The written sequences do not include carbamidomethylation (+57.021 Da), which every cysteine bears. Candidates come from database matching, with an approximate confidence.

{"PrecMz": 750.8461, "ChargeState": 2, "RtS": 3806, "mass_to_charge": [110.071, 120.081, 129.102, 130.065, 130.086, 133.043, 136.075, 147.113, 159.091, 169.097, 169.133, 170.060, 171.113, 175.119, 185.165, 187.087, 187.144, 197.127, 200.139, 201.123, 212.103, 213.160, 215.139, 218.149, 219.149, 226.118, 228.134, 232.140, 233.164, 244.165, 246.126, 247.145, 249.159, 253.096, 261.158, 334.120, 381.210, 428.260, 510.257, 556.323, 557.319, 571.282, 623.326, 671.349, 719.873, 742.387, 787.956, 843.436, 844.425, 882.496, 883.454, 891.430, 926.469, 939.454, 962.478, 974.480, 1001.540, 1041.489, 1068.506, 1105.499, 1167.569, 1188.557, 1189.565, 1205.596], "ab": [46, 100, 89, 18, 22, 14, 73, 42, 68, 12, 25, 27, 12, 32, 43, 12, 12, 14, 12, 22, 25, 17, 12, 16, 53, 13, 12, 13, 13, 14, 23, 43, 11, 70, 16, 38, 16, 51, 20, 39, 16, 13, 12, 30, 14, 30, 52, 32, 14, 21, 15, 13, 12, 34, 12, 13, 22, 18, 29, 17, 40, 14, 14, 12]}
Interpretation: WM(+15.99)VEGQMIEYAK [confident]
Mods: oxidation on M2
Formula: C67H101N15O20S2
Theoretical neutral mass: 1499.6789 Da
Intensity explained: 30%
Bonds covered: 7 of 11
Protein: Serine protease K12H4.7 (A0A7M7QNF4)
Precursor neutral mass: 1499.678 Da
Peak annotations: {"129.10": "y1-H2O", "130.09": "y1-NH3", "136.08": "imm(Y)", "147.11": "y1", "159.09": "imm(W)", "200.14": "y2-H2O", "201.12": "y2-NH3", "218.15": "y2", "334.12": "b2", "381.21": "y3", "510.26": "y4", "939.45": "y8", "1068.51": "y9", "1167.57": "y10"}

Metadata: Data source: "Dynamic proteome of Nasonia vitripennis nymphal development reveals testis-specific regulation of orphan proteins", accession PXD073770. The sample under study is from Nasonia vitripennis. The peptides result from digestion with trypsin. The instrument used was Q Exactive HF.